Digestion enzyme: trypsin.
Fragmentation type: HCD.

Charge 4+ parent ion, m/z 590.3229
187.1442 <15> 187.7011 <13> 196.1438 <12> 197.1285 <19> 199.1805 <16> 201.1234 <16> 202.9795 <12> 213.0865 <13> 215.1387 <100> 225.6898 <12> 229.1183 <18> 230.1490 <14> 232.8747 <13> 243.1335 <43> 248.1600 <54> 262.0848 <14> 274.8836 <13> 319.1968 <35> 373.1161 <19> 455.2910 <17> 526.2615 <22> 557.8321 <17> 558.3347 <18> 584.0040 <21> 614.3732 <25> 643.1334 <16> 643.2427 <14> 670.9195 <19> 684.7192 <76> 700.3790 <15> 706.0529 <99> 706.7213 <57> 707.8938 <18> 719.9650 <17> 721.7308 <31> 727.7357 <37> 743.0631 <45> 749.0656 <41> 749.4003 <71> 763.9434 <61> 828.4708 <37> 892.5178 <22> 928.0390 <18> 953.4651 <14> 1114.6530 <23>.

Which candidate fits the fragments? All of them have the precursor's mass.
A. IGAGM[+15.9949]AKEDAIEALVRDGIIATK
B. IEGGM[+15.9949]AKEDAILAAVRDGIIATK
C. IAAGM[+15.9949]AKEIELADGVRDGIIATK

Candidate B. b and y ions that find a matching peak: 3 for A, 13 for B and 3 for C.

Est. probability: 99%
Fragment matches:
a2	215.1387
y2-18	230.1490
b2	243.1335
y2	248.1600
internal GGM[+15.9949]	262.0848
y3	319.1968
y11^2+	557.8321
y11^2+ M+1	558.3347
y12^2+	614.3732
y13^2+	670.9195
y7-17	700.3790
y21^3+	706.0529
y22^3+	749.0656
y22^3+ M+1	749.4003
y15^2+	763.9434
y16^2+	828.4708
y17^2+	892.5178
y18^2+	928.0390
y11	1114.6530